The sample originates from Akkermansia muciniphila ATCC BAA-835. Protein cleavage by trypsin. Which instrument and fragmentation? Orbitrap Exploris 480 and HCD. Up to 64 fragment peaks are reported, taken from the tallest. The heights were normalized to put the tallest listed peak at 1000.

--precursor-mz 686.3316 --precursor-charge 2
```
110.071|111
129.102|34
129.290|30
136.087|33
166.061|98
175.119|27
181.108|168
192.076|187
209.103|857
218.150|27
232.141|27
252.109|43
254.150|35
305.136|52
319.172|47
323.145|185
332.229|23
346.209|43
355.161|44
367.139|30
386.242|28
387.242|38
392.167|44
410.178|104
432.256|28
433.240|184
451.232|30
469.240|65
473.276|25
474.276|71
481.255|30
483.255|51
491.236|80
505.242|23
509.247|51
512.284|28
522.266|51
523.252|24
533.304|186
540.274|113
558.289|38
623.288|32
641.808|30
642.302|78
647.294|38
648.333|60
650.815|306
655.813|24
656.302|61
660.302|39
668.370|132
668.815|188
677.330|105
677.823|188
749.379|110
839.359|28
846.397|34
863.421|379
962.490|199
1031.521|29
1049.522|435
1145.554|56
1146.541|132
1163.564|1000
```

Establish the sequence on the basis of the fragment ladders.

Converting the precursor at m/z 686.3316 (2+) to neutral mass gives 1370.649 Da.

y series, read from the C-terminus, starting from water plus a proton (19.018):
y1 175.119: +156.101 = R
y2 232.141: +57.022 = G
y3 319.172: +87.031 = S
y4 432.256: +113.084 = L/I
y5 533.304: +101.048 = T
y6 648.333: +115.029 = D
y7 749.379: +101.046 = T
y8 863.421: +114.042 = N
y9 962.490: +99.069 = V
y10 1049.522: +87.032 = S
y11 1163.564: +114.042 = N
The whole peptide (MH+) lies 208.09 above the last y ion, matching possibly A + H (order not shown)

With a proton (1.007) as the starting point, the b ladder from the N-terminus reads:
b2 209.103: +208.096 = possibly A + H (order not shown)
b3 323.145: +114.042 = N
b4 410.178: +87.033 = S
b5 509.247: +99.069 = V
b6 623.288: +114.041 = N
b8 839.359: +216.071 = possibly D + T, or E + S (order not shown)

Result: [208.096]NSVNTDTLSGR, incomplete where a mass is shown. Each L may be isoleucine.

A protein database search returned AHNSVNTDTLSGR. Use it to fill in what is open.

208.096 = AH (calculated 208.096)
Its calculated mass is 1370.654 Da, and the precursor gives 1370.649.

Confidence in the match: 0.99
Peak labels:
110.071  immonium H
175.119  y1
181.108  a2
209.103  b2
232.141  y2
252.109  internal HN
305.136  b3-H2O
319.172  y3
323.145  b3
392.167  b4-H2O
410.178  b4
432.256  y4
481.255  a5
491.236  b5-H2O
509.247  b5
533.304  y5
623.288  b6
641.808  y12-H2O^2+
642.302  y12-NH3^2+
648.333  y6
650.815  y12^2+
677.330  precursor-H2O^2+
677.823  precursor-NH3^2+
749.379  y7
839.359  b8
846.397  y8-NH3
863.421  y8
962.490  y9
1049.522  y10
1145.554  y11-H2O
1146.541  y11-NH3
1163.564  y11